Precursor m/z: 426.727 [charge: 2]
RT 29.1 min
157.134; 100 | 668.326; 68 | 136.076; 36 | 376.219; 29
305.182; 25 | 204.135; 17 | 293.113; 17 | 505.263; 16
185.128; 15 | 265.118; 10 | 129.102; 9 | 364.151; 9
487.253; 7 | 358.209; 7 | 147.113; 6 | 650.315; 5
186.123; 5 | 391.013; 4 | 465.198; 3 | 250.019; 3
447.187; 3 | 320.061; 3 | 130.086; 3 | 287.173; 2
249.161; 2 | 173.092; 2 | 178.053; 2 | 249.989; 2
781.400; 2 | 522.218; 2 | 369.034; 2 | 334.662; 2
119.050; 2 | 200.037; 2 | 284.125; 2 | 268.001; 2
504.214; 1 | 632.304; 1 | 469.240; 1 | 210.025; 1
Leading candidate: AIYEATGK (confidence 0.99)
PTMs: none
Calculated monoisotopic mass: 851.4389 Da
Bonds covered: 6 of 7
Ions assigned:
y1-18	129.102
y1-17	130.086
Imm-Y	136.076
y1	147.113
a2	157.134
internal AT	173.092
b2	185.128
y2-18	186.123
y2	204.135
internal YE-28	265.118
y3-18	287.173
internal YE	293.113
y3	305.182
y6^2	334.662
y4-18	358.209
internal YEA	364.151
y4	376.219
internal YEAT	465.198
y5-18	487.253
y5	505.263
y6-18	650.315
y6	668.326

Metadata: Protease used: trypsin. Note that the data were acquired on Q Exactive with HCD fragmentation.